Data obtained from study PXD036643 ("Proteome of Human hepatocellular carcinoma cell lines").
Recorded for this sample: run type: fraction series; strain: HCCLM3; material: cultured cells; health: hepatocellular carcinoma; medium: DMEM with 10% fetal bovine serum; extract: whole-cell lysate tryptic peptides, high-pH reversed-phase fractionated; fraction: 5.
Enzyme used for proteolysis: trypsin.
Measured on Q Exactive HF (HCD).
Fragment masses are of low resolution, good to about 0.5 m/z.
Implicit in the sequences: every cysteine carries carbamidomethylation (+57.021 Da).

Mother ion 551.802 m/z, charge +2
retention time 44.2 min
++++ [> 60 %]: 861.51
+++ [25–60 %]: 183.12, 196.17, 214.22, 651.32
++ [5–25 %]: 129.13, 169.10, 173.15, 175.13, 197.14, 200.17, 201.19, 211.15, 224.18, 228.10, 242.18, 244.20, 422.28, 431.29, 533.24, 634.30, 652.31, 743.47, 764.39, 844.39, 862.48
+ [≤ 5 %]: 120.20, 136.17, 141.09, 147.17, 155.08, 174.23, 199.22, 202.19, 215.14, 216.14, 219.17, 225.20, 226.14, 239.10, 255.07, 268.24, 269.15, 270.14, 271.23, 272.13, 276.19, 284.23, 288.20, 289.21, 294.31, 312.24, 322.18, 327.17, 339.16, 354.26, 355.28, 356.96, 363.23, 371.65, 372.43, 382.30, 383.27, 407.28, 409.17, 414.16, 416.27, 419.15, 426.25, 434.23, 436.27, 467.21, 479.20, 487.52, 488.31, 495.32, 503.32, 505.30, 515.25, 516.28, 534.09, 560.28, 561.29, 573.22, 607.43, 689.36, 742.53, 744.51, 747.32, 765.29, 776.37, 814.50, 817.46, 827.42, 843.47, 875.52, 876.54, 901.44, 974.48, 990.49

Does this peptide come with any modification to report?
No, none.

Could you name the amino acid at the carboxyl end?
Arginine, i.e. R.

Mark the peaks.
y1: 175.13
a2: 214.22
b2-H2O: 224.18
b2: 242.18
y2-NH3: 272.13
y2: 289.21
b3-NH3: 322.18
y7 2+: 431.29
b4-H2O: 434.23
y3: 436.27
y4-NH3: 533.24
y4-NH3 iso1: 534.09
y5-NH3: 634.30
y5: 651.32
y5 iso1: 652.31
y6: 764.39
y6 iso1: 765.29
y7-H2O: 843.47
y7-NH3: 844.39
y7: 861.51
y7 iso1: 862.48

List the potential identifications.
QLPITNFNR
Probability correct: 0.99
Close rivals: nothing close

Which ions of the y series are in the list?
y1, y2, y3, y5, y6 and y7.

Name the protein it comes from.
Filamin-C (FLNC, Q14315), residues 175 to 183.

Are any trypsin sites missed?
Zero missed sites.

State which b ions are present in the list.
b2.